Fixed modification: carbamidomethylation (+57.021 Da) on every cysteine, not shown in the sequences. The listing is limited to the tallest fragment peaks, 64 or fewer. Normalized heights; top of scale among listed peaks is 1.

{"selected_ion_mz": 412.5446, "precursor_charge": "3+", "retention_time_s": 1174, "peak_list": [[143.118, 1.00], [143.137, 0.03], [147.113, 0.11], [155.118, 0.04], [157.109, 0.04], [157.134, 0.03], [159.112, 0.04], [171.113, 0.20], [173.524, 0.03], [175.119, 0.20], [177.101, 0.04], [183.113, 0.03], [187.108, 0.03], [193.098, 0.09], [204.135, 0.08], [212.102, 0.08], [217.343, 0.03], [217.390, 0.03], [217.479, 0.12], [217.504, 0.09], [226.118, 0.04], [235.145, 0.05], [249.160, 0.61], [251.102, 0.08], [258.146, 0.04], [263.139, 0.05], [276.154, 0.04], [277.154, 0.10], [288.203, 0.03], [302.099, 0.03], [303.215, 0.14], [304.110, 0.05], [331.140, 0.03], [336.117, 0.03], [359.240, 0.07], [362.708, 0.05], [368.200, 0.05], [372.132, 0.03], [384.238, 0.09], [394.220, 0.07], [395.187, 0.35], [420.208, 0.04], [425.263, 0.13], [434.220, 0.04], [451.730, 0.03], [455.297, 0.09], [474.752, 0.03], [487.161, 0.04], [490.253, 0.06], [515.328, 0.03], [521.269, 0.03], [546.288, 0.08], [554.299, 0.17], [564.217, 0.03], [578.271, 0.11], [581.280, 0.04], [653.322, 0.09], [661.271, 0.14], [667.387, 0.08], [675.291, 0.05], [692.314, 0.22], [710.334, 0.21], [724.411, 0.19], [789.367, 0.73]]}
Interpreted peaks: 143.12: a2 | 789.37: y6 | 249.16: int(YL-CO) | 395.19: y6++ | 692.31: y5 | 171.11: b2 | 303.22: y2 | 147.11: y1 | 578.27: y4 | 277.15: int(YL) | 212.10: int(PN) | 235.15: int(VY-CO) | 263.14: int(VY) | 675.29: y5-NH3 | 487.16: int(PNCD) | 372.13: int(PNC) | 451.73: y7++
Match: AVYLPNCDRK [0.99]
Precursor error: -0.7 ppm; Share of listed intensity explained: 55%; Cleavages seen: 7 of 9; From protein: Insulin-like growth factor-binding protein 5 (IGFBP5, Q05717); Taxon: Bos taurus; Neutral mass: 1234.612 Da; Stretches of unproven order: A1-V2, C7-D8

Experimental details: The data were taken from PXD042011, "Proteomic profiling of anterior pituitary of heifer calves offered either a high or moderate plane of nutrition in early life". Taxon: Bos taurus. Experimental condition: material: anterior pituitary; time: 21 weeks of age. Proteolytic enzyme: trypsin. Instrument and fragmentation method: Q Exactive HF, HCD.